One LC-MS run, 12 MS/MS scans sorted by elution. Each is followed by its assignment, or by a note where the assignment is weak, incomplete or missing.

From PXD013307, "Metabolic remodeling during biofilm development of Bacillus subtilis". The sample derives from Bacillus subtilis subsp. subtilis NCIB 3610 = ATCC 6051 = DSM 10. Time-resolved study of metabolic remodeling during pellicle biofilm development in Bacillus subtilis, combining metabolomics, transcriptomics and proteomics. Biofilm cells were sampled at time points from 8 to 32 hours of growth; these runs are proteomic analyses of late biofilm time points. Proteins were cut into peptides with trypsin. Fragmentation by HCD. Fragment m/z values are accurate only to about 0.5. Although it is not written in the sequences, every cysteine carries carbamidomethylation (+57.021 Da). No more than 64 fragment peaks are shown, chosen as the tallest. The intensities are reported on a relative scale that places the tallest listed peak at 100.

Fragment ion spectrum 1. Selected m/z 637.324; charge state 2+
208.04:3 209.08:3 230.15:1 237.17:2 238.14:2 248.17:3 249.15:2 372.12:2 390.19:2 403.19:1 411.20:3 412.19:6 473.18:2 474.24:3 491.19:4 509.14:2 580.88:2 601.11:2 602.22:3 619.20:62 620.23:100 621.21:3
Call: IAEEQGKDAANK
Reliability: 60%
Peak labels: y4 403.19

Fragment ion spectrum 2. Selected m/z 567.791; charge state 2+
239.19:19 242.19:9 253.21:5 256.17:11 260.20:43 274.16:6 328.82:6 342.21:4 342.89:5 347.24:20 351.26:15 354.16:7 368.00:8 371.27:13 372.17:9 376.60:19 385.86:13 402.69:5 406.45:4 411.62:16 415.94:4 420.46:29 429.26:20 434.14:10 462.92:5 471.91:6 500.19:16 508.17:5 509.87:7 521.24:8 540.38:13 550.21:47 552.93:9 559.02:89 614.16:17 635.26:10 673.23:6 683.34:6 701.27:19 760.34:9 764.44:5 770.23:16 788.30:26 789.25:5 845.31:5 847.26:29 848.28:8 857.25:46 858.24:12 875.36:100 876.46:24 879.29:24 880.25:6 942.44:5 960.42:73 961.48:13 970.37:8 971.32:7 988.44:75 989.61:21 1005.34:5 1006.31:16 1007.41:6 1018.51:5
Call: VRDENSSSLK
Reliability: 99%
Peak labels: b2-NH3 239.19 | y2-H2O 242.19 | b2 256.17 | y2 260.20 | y3 347.24 | b6++ 351.26 | b3-NH3 354.16 | b3 371.27 | y4 434.14 | b4 500.19 | y5 521.24 | p-H2O++ 559.02 | b5 614.16 | y6 635.26 | b6-H2O 683.34 | b6 701.27 | a7 760.34 | y7 764.44 | b7-H2O 770.23 | b7 788.30 | b7 isotope 789.25 | b8-H2O 857.25 | b8-H2O isotope 858.24 | b8 875.36 | b8 isotope 876.46 | y8 879.29 | y8 isotope 880.25 | b9-H2O 970.37 | b9 988.44 | b9 isotope 989.61 | y9-NH3 1018.51

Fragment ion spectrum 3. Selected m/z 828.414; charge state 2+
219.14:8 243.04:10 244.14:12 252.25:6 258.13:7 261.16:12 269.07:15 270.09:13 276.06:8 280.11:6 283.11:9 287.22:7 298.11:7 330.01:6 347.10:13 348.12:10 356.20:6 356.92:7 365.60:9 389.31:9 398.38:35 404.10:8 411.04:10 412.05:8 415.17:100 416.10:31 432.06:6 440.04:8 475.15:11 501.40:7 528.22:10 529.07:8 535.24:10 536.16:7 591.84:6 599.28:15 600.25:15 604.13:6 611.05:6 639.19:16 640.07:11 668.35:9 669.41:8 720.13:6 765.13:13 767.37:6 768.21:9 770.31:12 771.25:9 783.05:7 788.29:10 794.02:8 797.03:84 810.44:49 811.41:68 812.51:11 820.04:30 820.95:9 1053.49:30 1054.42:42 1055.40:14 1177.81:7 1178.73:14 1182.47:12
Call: M(+15.99)AQGAKPGEGGQLPGNK
Reliability: 99%
Peak labels: b2 219.14 | y2-H2O 243.04 | y2-NH3 244.14 | y2 261.16 | b3-NH3 330.01 | b3 347.10 | b4 404.10 | y4 415.17 | y4 isotope 416.10 | b5 475.15 | y5 528.22 | y8 770.31 | y11 1053.49

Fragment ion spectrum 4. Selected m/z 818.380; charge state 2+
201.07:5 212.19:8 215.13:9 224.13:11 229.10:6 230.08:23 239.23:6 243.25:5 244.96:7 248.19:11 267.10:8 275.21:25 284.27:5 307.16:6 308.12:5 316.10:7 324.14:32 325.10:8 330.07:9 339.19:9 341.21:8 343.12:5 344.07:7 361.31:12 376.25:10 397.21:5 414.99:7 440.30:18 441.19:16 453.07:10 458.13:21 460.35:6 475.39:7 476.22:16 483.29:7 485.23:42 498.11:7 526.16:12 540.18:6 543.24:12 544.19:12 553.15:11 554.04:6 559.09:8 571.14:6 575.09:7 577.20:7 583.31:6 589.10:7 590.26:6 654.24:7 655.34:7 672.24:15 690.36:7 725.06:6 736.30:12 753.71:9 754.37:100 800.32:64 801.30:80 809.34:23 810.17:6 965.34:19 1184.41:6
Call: WHESMPQYHVGHK
Reliability: 99%
Peak labels: y2-NH3 267.10 | y2 284.27 | b2 324.14 | y3 341.21 | y4 440.30 | b3 453.07 | y8++ 483.29 | b4 540.18 | y5 577.20 | p-H2O++ 809.34 | y8 965.34

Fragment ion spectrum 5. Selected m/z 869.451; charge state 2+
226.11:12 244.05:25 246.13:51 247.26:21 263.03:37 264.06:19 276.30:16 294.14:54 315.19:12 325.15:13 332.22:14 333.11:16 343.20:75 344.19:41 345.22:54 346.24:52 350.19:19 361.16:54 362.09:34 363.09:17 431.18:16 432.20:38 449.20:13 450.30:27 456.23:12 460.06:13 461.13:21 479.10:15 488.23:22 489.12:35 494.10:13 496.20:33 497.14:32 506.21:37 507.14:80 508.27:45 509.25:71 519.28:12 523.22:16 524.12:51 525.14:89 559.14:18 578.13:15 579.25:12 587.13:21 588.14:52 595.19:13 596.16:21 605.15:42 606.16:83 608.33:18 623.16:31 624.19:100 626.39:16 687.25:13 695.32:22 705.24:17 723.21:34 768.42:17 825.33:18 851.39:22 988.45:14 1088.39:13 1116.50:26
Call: RVAEGIAAGYGAQAEFK
Reliability: 90%
Peak labels: y2-H2O 276.30 | y2 294.14 | b4 456.23 | y4 494.10 | b5-NH3 496.20 | b6-H2O 608.33 | b6 626.39 | b8 768.42 | b9 825.33 | b10 988.45 | b12 1116.50

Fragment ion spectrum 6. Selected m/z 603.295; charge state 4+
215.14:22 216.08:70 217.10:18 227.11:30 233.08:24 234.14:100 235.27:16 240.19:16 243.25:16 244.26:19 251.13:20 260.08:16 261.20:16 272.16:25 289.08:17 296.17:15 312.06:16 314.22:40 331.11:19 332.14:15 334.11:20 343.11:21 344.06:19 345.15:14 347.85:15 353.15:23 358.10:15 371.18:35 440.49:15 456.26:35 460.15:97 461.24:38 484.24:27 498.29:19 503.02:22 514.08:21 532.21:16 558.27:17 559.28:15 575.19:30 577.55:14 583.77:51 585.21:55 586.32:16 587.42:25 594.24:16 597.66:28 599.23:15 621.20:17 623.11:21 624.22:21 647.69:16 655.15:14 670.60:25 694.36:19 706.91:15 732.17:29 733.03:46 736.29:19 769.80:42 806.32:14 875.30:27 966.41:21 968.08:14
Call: SQDAFLHMKEEKTELYPESK
Reliability: 99%
Peak labels: b2 216.08 | y2 234.14 | b3 331.11 | y4 460.15 | y4 isotope 461.24 | y14+++ 583.77 | b10++ 594.24 | y5 623.11 | y6 736.29 | y13++ 806.32 | y14++ 875.30 | y8 966.41

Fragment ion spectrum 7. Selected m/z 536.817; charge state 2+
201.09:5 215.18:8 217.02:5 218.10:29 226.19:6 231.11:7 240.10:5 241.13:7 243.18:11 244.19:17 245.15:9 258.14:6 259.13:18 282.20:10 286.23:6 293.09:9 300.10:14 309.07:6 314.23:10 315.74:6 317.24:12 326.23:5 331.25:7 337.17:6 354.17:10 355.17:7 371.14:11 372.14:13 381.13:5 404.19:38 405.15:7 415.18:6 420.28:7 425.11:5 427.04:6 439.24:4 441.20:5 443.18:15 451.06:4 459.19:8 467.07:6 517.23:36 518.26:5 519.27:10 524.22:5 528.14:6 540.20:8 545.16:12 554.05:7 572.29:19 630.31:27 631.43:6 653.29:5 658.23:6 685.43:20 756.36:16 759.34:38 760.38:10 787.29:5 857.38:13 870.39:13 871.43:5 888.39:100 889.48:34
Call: AIEEILSVAK
Reliability: 99%
Peak labels: y2-NH3 201.09 | y2 218.10 | y5++ 259.13 | a3 286.23 | y3-NH3 300.10 | b3 314.23 | y3 317.24 | y4 404.19 | y4 isotope 405.15 | a4 415.18 | b4-H2O 425.11 | b4 443.18 | y5 517.23 | y5 isotope 518.26 | y6 630.31 | y6 isotope 631.43 | b7 756.36 | y7 759.34 | y7 isotope 760.38 | y8-H2O 870.39 | y8 888.39 | y8 isotope 889.48

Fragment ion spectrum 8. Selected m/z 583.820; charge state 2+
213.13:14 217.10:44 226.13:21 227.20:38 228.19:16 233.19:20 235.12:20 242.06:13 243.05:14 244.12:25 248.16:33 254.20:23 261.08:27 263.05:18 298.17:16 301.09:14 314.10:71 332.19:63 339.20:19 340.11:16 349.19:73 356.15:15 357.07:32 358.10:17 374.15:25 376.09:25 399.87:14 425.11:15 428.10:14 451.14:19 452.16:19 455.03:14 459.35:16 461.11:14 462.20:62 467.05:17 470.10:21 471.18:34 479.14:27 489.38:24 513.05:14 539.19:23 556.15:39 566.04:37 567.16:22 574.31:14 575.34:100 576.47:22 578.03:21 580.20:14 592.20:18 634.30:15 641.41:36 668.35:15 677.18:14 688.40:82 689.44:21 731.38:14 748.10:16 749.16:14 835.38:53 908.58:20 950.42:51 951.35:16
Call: DTDFIIITTK
Reliability: 99%
Peak labels: b2 217.10 | y2 248.16 | b3-H2O 314.10 | b3 or y3-NH3 332.19 | y3 349.19 | a4 451.14 | b4-H2O 461.11 | y4 462.20 | b4 479.14 | y5 575.34 | y5 isotope 576.47 | b5 592.20 | y6 688.40 | y6 isotope 689.44 | y7 835.38 | y8 950.42 | y8 isotope 951.35

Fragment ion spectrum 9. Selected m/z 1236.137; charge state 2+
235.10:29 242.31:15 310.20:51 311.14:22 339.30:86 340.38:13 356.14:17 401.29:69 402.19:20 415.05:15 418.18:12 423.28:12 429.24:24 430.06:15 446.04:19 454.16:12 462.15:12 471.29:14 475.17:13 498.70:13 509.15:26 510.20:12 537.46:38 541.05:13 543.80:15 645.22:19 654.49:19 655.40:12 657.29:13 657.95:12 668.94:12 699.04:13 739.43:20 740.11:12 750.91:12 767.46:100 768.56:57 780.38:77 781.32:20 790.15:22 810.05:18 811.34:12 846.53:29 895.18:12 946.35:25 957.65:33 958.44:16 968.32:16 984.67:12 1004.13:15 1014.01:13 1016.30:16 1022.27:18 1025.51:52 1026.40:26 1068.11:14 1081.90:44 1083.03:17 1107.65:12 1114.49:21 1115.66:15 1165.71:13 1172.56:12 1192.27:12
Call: (-17.03)-QFGIKPIPHIESVFDGGENIYK
Reliability: 90%
Peak labels: y2 310.20 | a4 401.29 | y3 423.28 | b4 429.24 | y4 537.46 | b6 654.49 | a7 739.43 | b7 767.46 | b7 isotope 768.56 | y7 780.38 | y7 isotope 781.32 | b8-H2O 846.53 | y18++ 1022.27 | b20++ 1081.90

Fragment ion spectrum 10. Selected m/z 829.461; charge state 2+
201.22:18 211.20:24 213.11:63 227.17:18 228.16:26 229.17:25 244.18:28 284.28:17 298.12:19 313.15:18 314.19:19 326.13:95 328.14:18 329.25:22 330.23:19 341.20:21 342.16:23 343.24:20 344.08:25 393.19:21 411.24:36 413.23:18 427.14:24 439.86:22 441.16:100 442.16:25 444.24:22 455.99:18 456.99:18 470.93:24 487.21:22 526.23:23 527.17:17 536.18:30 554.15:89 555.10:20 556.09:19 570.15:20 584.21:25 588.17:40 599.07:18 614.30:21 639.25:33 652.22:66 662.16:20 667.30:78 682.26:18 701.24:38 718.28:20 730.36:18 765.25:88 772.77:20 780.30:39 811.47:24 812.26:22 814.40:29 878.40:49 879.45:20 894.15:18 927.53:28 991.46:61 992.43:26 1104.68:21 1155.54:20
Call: LPDLDILILGSDM(+15.99)VK
Reliability: 99%
Peak labels: b2 211.20 | y2-H2O 228.16 | a3 298.12 | b3 326.13 | y3 393.19 | a4 411.24 | y8++ 439.86 | a5 526.23 | b5-H2O 536.18 | b5 554.15 | b5 isotope 555.10 | y6 652.22 | b6 667.30 | y7 765.25 | b7 780.30 | y8 878.40 | y8 isotope 879.45 | y9 991.46 | y9 isotope 992.43 | y10 1104.68

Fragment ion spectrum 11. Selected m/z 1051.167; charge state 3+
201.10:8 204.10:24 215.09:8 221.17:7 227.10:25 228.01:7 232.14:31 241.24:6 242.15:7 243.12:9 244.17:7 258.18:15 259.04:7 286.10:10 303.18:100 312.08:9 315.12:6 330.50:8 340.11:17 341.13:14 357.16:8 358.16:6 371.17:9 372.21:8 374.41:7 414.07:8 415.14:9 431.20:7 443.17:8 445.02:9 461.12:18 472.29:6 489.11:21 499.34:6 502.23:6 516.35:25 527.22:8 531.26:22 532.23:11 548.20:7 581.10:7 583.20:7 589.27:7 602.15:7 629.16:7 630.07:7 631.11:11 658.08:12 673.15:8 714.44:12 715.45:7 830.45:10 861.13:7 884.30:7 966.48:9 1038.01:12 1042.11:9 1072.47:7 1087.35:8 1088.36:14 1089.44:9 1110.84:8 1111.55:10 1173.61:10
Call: CAAWIDDVFAAFEETDHTNTLLDNVKR
Reliability: 90%
Peak labels: a2 204.10 | b2 232.14 | y2-NH3 or b3-NH3 286.10 | y2 or b3 303.18 | a4 461.12 | b4 489.11 | y4-NH3 499.34 | y4 516.35 | b5 602.15 | y5 631.11 | y16++ 966.48 | y18++ 1038.01 | y9 1072.47 | b19-H2O++ 1088.36 | y19++ 1111.55 | y10 1173.61

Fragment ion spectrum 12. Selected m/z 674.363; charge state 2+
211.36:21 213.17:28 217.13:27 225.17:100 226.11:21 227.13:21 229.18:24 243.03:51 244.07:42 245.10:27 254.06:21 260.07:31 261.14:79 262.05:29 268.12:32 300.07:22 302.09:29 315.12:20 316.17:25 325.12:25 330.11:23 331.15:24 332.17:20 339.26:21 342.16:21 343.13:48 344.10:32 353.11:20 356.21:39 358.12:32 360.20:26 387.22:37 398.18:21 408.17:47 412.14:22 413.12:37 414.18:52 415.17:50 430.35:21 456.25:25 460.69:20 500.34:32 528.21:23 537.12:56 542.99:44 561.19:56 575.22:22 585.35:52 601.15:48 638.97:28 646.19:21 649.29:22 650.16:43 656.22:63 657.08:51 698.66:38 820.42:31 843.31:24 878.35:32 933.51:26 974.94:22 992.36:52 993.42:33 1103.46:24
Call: (+42.01)-SLLNDILEFNK
Reliability: 99%
Peak labels: b2 243.03 | y2 261.14 | b3 356.21 | y3 408.17 | y4 537.12 | b5 585.35 | y5 650.16 | y7 878.35 | y8 992.36 | y8 isotope 993.42